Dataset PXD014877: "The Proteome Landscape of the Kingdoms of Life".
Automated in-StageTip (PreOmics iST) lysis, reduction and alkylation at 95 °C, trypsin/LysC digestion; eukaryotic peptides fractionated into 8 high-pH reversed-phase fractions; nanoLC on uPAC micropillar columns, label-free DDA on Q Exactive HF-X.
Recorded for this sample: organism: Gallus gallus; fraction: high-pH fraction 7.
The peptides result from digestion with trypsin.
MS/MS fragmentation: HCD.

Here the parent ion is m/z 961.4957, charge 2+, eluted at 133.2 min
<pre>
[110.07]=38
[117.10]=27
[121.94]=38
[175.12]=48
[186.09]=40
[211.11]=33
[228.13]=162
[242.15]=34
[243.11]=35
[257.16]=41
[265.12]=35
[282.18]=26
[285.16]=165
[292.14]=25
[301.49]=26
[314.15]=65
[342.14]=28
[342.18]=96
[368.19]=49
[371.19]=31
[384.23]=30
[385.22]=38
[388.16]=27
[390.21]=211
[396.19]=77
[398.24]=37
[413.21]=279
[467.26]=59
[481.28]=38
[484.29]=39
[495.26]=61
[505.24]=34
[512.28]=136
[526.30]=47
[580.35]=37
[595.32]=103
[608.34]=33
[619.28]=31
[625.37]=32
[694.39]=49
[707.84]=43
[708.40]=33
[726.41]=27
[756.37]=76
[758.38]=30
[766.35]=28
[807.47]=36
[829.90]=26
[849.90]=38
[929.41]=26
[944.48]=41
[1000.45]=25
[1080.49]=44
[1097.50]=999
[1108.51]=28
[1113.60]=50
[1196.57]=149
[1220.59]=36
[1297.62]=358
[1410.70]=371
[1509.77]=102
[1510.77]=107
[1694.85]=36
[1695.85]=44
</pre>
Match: VQNAVITVPAYFNDSQR, 0.99
Chemical formula: C85H132N24O27; Precursor mass error: +3.9 ppm; Cleavages seen: 14 of 16; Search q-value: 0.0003; Measured neutral mass: 1920.977 Da
Identified fragments: 175.12 = y1, 186.09 = NA internal, 211.11 = b2-NH3, 228.13 = b2, 243.11 = QN internal, 285.16 = NAV internal, 314.15 = QNA internal, 342.18 = b3, 385.22 = a4, 390.21 = y3, 396.19 = b4-NH3, 398.24 = NAVI internal, 413.21 = b4, 484.29 = a5, 495.26 = b5-NH3, 505.24 = y4, 512.28 = b5, 608.34 = b6-NH3, 619.28 = y5, 625.37 = b6, 708.40 = b7-H2O, 726.41 = b7, 766.35 = y6, 807.47 = b8-H2O, 929.41 = y7, 1000.45 = y8, 1080.49 = y9-NH3, 1097.50 = y9, 1196.57 = y10, 1297.62 = y11, 1410.70 = y12, 1509.77 = y13, 1510.77 = y13 isotope, 1694.85 = y15, 1695.85 = y15 isotope